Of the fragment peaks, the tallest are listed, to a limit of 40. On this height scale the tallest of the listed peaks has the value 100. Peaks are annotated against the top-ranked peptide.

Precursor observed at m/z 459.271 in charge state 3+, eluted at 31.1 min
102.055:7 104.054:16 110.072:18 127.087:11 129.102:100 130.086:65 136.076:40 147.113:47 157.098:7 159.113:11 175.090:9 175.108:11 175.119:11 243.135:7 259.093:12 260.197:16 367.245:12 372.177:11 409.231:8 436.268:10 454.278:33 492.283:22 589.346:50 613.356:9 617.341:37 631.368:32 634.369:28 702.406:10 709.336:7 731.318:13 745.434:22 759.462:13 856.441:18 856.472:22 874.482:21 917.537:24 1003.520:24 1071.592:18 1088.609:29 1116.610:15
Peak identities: [(102.055, "E immonium"), (129.102, "y1-H2O"), (130.086, "y1-NH3"), (136.076, "Y immonium"), (147.113, "y1"), (175.119, "b3-H2O++"), (243.135, "int. EL"), (259.093, "int. EE"), (260.197, "y2"), (367.245, "b3"), (372.177, "int. EEL"), (436.268, "b4-H2O"), (454.278, "b4"), (492.283, "int. LSYK"), (589.346, "a5"), (613.356, "y5-H2O"), (617.341, "b5"), (631.368, "y5"), (745.434, "b6"), (759.462, "y6"), (856.472, "b7-H2O"), (874.482, "b7"), (1003.520, "b8"), (1088.609, "a9"), (1116.610, "b9")]
Shortlist: {"RPLSYKEELLK": "secure"}
Modifications: none
Cleavages seen: 8 of 10
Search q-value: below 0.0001
Neutral mass: 1374.791 Da
Residues whose order the peaks leave open: R1-L3

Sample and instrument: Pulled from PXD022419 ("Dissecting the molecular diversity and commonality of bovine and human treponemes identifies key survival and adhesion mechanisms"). The sample: organism: Treponema phagedenis; material: cell pellet. Cleaved with trypsin. MS instrument: Q Exactive.